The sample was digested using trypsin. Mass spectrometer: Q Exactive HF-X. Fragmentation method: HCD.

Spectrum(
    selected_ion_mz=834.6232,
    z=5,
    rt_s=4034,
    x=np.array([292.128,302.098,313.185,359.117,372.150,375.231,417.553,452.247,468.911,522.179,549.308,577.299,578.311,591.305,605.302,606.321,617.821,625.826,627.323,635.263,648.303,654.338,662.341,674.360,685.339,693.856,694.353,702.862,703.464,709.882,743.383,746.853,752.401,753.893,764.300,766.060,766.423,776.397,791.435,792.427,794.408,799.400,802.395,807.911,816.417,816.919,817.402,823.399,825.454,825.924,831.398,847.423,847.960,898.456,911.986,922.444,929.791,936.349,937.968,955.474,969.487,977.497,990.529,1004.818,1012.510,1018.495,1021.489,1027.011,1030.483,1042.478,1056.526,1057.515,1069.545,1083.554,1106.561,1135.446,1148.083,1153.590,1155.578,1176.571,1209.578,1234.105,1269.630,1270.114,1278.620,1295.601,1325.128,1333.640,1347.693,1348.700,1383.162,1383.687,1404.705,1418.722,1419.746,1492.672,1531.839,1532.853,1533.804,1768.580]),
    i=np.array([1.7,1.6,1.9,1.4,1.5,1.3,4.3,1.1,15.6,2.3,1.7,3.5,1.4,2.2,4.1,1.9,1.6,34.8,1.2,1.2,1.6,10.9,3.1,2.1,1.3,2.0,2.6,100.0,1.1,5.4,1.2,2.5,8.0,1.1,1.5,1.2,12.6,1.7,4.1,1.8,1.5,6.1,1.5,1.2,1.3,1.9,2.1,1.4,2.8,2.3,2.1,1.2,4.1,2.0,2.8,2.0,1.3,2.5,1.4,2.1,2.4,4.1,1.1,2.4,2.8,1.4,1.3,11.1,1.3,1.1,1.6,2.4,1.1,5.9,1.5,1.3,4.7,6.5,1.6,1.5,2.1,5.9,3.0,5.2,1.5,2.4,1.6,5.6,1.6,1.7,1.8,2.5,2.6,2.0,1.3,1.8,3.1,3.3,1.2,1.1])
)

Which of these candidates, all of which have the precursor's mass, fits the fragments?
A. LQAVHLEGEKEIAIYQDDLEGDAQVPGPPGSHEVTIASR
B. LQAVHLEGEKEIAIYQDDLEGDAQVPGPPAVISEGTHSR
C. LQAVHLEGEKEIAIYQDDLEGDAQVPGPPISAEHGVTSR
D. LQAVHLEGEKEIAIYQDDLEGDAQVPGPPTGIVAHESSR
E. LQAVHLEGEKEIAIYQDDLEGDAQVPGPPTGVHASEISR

E
Matching b and y ions: 34 for A, 33 for B, 33 for C, 33 for D and 37 for E.

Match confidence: secure, 99%
Matched peaks:
375.231 y3
591.305 y5
662.341 y6
799.400 y7
898.456 y8
955.474 y9
1056.526 y10
1153.590 y11
577.299 y11²⁺
625.826 y12²⁺
417.553 y12³⁺
654.338 y13²⁺
1404.705 y14
702.862 y14²⁺
468.911 y14³⁺
752.401 y15²⁺
816.417 y16²⁺
937.968 y19²⁺
313.185 b3
549.308 b5
791.435 b7
977.497 b9
617.821 b11²⁺
674.360 b12²⁺
709.882 b13²⁺
1531.839 b14
766.423 b14²⁺
847.960 b15²⁺
911.986 b16²⁺
969.487 b17²⁺
1027.011 b18²⁺
1083.554 b19²⁺
1148.083 b20²⁺
1176.571 b21²⁺
1234.105 b22²⁺
1269.630 b23²⁺
1333.640 b24²⁺
1383.162 b25²⁺
922.444 b25³⁺
693.856 y14-H2O²⁺
694.353 y14-NH3²⁺
743.383 y15-H2O²⁺
807.911 y16-NH3²⁺
1018.495 b18-NH3²⁺
1325.128 b24-NH3²⁺
292.128 YQ internal
302.098 EGD internal
359.117 QDD internal
372.150 GDAQ internal
452.247 PPTGV internal
522.179 YQDD internal
816.919 y16²⁺ M+1
1532.853 b14 M+1